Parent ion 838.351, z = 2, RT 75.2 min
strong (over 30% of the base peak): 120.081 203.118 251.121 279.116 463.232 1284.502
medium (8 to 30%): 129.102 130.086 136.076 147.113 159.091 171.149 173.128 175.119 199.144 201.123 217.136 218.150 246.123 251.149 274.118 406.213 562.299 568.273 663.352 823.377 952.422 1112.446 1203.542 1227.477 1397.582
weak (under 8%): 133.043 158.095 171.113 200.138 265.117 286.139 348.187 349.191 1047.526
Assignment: FMLGDC(cam)EC(cam)TVGGMAK
Estimated confidence: near certain
Modified residues: carbamidomethylation on C6 and carbamidomethylation on C8 | Intensity explained: 65% | Backbone bonds with an ion: 13 of 14 | Residues whose order the peaks leave open: F1-M2
Ions assigned:
mz,ion
120.081,imm(F)
129.102,y1-H2O
130.086,y1-NH3
133.043,imm(C(cam))
147.113,y1
171.113,int LG
200.138,y2-H2O
201.123,y2-NH3
218.150,y2
251.121,a2
279.116,b2
286.139,int LGD
349.191,y3
406.213,y4
463.232,y5
562.299,y6
663.352,y7
823.377,y8
952.422,y9
1112.446,y10
1227.477,y11
1284.502,y12
1397.582,y13

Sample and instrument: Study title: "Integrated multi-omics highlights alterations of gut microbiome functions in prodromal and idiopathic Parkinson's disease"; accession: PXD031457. Experimental condition: organism: human gut metagenome; material: feces. Digestion was done with trypsin. Data acquired on Q Exactive HF.